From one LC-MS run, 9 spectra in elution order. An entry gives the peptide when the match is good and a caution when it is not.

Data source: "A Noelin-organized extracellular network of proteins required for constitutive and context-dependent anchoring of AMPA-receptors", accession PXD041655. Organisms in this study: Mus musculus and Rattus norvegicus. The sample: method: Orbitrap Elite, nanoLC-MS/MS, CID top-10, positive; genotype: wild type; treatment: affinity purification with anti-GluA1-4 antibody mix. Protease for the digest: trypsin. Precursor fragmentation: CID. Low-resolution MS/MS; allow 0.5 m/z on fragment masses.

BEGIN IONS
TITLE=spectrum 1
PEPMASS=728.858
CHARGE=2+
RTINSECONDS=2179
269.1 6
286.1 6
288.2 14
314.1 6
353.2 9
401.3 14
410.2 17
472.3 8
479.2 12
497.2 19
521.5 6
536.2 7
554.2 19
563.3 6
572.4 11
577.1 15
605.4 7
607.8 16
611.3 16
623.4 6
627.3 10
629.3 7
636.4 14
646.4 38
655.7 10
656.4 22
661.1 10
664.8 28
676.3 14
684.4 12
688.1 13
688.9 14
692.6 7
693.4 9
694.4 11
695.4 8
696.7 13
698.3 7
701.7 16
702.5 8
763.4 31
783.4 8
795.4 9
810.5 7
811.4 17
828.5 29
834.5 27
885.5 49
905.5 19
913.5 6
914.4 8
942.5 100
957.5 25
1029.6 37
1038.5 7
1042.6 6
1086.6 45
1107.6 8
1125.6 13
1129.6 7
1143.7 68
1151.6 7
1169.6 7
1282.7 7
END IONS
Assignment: AGGGAGGSGGS[Formyl]GPSAILR - 65%; AGGGAGGSGGSGPS[Formyl]AILR - 20%
Fragment assignments (best match):
286.1  a5
288.2  y2
314.1  b5
353.2  b6-H2O
401.3  y3
410.2  b7-H2O
472.3  y4
497.2  b8-H2O
554.2  b9-H2O
563.3  y13-H2O++
572.4  b9 or y13++
607.8  y14++
611.3  b10-H2O
629.3  b10
636.4  y15++
656.4  y6
664.8  y16++
684.4  y17-H2O++
693.4  y17++
783.4  b12-H2O
810.5  y8-H2O
811.4  y8-NH3
828.5  y8
885.5  y9
942.5  y10
1029.6  y11
1038.5  b15-H2O
1086.6  y12
1125.6  y13-H2O
1143.7  y13
1151.6  b16-H2O
1169.6  b16
1282.7  b17

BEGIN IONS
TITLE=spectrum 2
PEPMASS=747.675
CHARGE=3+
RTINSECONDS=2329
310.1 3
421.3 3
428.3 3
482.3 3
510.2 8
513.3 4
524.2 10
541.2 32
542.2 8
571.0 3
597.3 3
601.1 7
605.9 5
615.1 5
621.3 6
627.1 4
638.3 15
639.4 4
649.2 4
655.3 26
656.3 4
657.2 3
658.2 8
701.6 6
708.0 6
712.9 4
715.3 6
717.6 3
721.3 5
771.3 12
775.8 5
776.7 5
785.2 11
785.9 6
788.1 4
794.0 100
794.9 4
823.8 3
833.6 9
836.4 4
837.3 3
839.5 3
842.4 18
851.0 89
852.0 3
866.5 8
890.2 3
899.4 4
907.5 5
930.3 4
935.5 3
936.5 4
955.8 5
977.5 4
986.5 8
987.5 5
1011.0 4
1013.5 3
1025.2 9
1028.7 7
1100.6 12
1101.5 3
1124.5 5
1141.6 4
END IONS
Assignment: NAQNINPSSSQNSQNFAT[Formyl]YK - 85%
Fragment assignments:
310.1  y2
428.3  b4
510.2  y4
524.2  b5-NH3
541.2  b5
542.2  b5 isotope
638.3  b6-NH3
655.3  b6
656.3  b6 isotope
771.3  y6
785.2  y14-H2O++ or y14-NH3++
794.0  y14++
851.0  y15++
899.4  y7
907.5  y16++
986.5  y8
987.5  y8 isotope
1013.5  b10
1100.6  y9
1101.5  y9 isotope
1141.6  b11

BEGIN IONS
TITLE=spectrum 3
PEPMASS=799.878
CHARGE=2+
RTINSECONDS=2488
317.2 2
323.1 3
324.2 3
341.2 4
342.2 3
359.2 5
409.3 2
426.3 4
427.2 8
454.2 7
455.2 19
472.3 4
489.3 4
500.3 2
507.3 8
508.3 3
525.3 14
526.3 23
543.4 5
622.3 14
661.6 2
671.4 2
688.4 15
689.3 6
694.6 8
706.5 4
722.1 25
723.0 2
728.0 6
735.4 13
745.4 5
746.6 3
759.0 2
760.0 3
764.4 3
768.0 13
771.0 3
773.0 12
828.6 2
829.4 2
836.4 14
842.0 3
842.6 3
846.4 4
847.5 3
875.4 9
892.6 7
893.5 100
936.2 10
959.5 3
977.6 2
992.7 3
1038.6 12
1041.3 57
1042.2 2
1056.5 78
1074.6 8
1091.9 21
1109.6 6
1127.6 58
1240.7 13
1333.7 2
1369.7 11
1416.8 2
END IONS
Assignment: QTEIAYGTLDS[Formyl]GSTK - 55%; QTEIAYGTLDSGS[Formyl]TK - 25%; QTEIAYGTLDSGST[Formyl]K - 5%
Fragment assignments (best match):
317.2  y3-H2O
341.2  b3-H2O
359.2  b3
454.2  b4-H2O
455.2  b4-NH3
472.3  b4
489.3  y5-H2O
507.3  y5
508.3  y5 isotope
525.3  b5-H2O
526.3  b5-NH3
543.4  b5
622.3  y6
688.4  b6-H2O
706.5  b6
735.4  y7
745.4  b7-H2O
746.6  b7-H2O isotope
836.4  y8
846.4  b8-H2O
875.4  y9-H2O
893.5  y9
959.5  b9-H2O
977.6  b9
1038.6  y10-H2O
1056.5  y10
1074.6  b10-H2O
1109.6  y11-H2O
1127.6  y11
1240.7  y12
1333.7  b13-H2O
1369.7  y13

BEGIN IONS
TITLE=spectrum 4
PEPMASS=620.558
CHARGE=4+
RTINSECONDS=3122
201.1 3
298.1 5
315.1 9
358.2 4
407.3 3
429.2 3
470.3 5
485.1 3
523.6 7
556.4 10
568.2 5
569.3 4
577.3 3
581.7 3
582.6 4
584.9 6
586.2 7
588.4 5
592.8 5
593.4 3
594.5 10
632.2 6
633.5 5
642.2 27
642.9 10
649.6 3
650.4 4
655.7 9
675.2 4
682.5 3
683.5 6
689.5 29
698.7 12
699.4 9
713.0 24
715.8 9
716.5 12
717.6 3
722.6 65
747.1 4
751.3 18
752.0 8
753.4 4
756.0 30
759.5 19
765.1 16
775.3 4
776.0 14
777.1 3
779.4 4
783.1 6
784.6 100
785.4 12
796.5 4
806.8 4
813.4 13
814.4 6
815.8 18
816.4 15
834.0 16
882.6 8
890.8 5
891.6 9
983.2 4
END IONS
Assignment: WQVTAINVGNIN[Deamidated]NDKKDETYR - 45%; WQVTAINVGNINN[Deamidated]DKKDETYR - 35%; WQVTAINVGN[Deamidated]INNDKKDETYR - 10%
Fragment assignments (best match):
298.1  b2-NH3
315.1  b2
556.4  y14+++
586.2  b5
594.5  y15+++
642.2  y10++
689.5  y18+++
698.7  y11++
699.4  b6
722.6  y19+++
756.0  y12++
765.1  y20+++
784.6  y13++
796.5  b7-NH3
813.4  b7
814.4  b7 isotope
834.0  y14++
983.2  y17++

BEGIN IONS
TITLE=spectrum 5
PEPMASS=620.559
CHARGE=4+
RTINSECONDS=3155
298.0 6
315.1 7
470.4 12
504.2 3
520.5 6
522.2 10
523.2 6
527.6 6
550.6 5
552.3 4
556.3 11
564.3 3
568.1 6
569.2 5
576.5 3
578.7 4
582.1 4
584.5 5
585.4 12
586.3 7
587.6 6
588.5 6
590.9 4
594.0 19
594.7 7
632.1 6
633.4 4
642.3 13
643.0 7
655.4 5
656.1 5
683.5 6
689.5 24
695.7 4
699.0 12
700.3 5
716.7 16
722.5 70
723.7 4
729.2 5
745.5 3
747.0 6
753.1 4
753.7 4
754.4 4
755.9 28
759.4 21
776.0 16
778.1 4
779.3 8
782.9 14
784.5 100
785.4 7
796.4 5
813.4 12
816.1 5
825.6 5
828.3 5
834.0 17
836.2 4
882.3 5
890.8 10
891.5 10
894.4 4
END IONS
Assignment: WQVTAINVGNINN[Deamidated]DKKDETYR - 60%; WQVTAINVGNIN[Deamidated]NDKKDETYR - 25%; WQVTAINVGN[Deamidated]INNDKKDETYR - 10%
Fragment assignments (best match):
315.1  b2
470.4  y7++
556.3  y14+++
585.4  y9++
642.3  y10++
689.5  y18+++
699.0  y11++
722.5  y19+++
755.9  y12++
784.5  y13++
813.4  b7
834.0  y14++

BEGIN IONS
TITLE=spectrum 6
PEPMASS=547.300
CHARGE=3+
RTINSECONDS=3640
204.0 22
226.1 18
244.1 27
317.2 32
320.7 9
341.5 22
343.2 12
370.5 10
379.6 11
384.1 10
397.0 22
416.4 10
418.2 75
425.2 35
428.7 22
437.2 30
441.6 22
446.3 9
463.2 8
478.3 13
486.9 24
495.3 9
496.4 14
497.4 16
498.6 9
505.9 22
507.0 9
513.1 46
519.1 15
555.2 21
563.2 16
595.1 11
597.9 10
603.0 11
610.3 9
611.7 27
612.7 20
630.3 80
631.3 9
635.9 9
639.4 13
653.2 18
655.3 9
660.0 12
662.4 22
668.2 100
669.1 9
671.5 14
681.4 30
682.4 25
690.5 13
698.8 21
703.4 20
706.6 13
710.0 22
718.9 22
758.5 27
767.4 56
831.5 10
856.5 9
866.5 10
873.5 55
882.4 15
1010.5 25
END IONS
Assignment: DKVN[Ammonia-loss]DIVDQVITIGK - 70%
Fragment assignments:
204.0  y2
226.1  b2-H2O
244.1  b2
317.2  y3
343.2  b3
418.2  y4
437.2  y8++
441.6  b8++
486.9  y9++
505.9  b9++
555.2  b5 or b10++
603.0  b11-H2O++
611.7  b11++
630.3  y6
631.3  y6 isotope
662.4  b12++
668.2  b6
669.1  b6 isotope
698.8  y13++
710.0  b13-H2O++
718.9  b13++
758.5  y7
767.4  b7
873.5  y8
882.4  b8
1010.5  b9

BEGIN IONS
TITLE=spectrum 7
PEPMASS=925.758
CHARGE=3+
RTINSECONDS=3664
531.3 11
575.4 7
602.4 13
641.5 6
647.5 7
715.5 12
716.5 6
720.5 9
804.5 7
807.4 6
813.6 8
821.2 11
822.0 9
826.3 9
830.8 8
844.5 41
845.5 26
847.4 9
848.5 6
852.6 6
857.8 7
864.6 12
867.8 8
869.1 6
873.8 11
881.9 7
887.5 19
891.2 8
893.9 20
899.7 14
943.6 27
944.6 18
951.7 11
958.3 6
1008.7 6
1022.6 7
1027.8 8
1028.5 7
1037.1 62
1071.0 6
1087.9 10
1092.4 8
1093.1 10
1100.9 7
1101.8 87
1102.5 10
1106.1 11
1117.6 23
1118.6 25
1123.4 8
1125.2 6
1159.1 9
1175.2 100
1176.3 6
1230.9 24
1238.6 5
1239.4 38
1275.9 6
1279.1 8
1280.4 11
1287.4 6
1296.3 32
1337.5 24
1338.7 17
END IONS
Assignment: NANQFEGNDRYEGYC[Propionamide]VELAAEIAK - 90%
Fragment assignments:
531.3  y5
575.4  b5
602.4  y6
715.5  y7
716.5  y7 isotope
826.3  y21+++ or y8-H2O
844.5  y8
845.5  y8 isotope
847.4  a8
893.9  y15++
943.6  y9
944.6  y9 isotope
1087.9  b18++
1100.9  y19++
1117.6  y10
1123.4  b19++
1238.6  y21++

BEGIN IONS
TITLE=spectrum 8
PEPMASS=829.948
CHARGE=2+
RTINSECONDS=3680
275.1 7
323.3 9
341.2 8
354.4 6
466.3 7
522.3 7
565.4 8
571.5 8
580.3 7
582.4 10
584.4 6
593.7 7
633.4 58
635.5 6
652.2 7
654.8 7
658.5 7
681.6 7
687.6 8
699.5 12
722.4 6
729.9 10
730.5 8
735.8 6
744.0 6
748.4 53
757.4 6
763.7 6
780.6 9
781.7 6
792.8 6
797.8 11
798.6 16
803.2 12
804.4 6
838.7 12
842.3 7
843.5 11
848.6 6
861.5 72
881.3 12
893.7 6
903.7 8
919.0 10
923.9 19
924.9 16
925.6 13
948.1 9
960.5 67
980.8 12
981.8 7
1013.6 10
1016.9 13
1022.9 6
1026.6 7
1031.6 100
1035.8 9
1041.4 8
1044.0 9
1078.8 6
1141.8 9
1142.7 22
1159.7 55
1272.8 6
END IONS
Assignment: GLS[Formyl]TLQAVLDSAAEKK - 55%; [Formyl]-GLSTLQAVLDSAAEKK - 20%; GLST[Formyl]LQAVLDSAAEKK - 10%
Fragment assignments (best match):
275.1  y2
580.3  y11++
633.4  y6
687.6  y13++
699.5  b7
730.5  y7-H2O
748.4  y7
798.6  b8
843.5  y8-H2O
861.5  y8
960.5  y9
1013.6  y10-H2O
1026.6  b10
1031.6  y10
1141.8  y11-H2O
1142.7  y11-NH3
1159.7  y11
1272.8  y12

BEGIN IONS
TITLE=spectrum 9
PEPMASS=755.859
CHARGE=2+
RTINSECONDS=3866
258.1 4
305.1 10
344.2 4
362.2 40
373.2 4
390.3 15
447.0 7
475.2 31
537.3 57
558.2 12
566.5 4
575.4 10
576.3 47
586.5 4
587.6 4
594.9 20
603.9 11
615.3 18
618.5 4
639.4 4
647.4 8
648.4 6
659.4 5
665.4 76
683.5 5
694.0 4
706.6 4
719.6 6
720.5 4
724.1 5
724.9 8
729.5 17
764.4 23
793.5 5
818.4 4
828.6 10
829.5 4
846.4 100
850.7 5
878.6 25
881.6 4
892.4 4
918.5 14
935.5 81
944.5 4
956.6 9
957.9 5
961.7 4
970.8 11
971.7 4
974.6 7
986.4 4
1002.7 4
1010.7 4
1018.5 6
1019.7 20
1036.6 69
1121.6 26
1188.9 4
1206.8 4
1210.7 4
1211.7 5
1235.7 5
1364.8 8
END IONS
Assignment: [Formyl]-FEGLTGNVQFNEK - 90%
Fragment assignments:
258.1  y2-H2O
305.1  b2
344.2  b3-H2O
362.2  b3
373.2  y3-NH3
390.3  y3
475.2  b4
537.3  y4
558.2  b5-H2O
575.4  y10++
576.3  b5
594.9  y11-H2O++
603.9  y11++
615.3  b6-H2O
647.4  y5-H2O
665.4  y5
729.5  b7-H2O
764.4  y6
828.6  b8-H2O
846.4  b8
878.6  y7
918.5  y8-NH3
935.5  y8
956.6  b9-H2O
974.6  b9
1018.5  y9-H2O
1036.6  y9
1121.6  b10
1206.8  y11
1235.7  b11
1364.8  b12